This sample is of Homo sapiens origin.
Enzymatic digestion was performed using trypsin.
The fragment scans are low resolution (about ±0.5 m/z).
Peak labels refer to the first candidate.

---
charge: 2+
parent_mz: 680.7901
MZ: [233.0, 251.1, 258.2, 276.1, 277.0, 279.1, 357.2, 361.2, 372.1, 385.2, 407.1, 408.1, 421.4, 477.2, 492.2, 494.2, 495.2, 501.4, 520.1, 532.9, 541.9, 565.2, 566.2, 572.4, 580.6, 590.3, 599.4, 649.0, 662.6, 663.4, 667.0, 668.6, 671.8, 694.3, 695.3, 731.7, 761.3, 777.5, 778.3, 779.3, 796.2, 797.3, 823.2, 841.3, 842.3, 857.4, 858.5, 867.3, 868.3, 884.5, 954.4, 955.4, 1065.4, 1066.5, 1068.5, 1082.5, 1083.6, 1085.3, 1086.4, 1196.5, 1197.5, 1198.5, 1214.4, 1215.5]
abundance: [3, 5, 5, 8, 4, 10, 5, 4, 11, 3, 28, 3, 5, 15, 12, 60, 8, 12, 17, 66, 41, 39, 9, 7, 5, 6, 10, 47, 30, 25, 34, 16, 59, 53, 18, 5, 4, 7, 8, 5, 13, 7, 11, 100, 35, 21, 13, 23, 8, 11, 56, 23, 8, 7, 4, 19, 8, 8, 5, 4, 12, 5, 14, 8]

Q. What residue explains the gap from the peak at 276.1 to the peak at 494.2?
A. The residue mass of tryptophan (W) with dioxidation is 218.1, which matches the gap of 218.1.

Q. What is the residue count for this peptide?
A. Residue count: 10.

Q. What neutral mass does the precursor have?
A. From (m/z − 1.00728) × 2 we get 1359.566 Da.

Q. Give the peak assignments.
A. 276.1 -> y2+, 494.2 -> y3+, 565.2 -> y4+, 694.3 -> y5+, 841.3 -> y6+, 421.4 -> y6++, 954.4 -> y7+, 1082.5 -> y8+, 541.9 -> y8++, 1197.5 -> y9+, 599.4 -> y9++, 279.1 -> b2+, 407.1 -> b3+, 520.1 -> b4+, 796.2 -> b6+, 867.3 -> b7+, 1085.3 -> b8+, 1214.4 -> b9+, 258.2 -> y2-H2O+, 477.2 -> y3-NH3+, 1065.4 -> y8-NH3+, 590.3 -> y9-H2O++, 778.3 -> b6-H2O+, 1068.5 -> b8-NH3+, 1196.5 -> b9-H2O+, 251.1 -> a2+, 492.2 -> a4+, 671.8 -> precursor-H2O++, 408.1 -> b3+ isotope, 495.2 -> y3+ isotope, 566.2 -> y4+ isotope, 695.3 -> y5+ isotope, 797.3 -> b6+ isotope, 842.3 -> y6+ isotope, 868.3 -> b7+ isotope, 955.4 -> y7+ isotope, 1083.6 -> y8+ isotope, 1086.4 -> b8+ isotope, 1198.5 -> y9+ isotope, 1215.5 -> b9+ isotope

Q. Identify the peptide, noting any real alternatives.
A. YDQLM(+15.99)EAW(+31.99)EK
Confidence: 90%

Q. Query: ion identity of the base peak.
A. The signal at m/z 841.3 corresponds to y6+, namely the last 6 residues (MEAWEK), charge 1+.

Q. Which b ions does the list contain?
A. b2, b3, b4, b6, b7, b8 and b9.

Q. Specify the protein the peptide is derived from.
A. Nuclear receptor corepressor 1 (NCOR1, O75376), residues 311 to 320; the same sequence is also encoded elsewhere (other genes: 1).

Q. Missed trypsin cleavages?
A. There are none.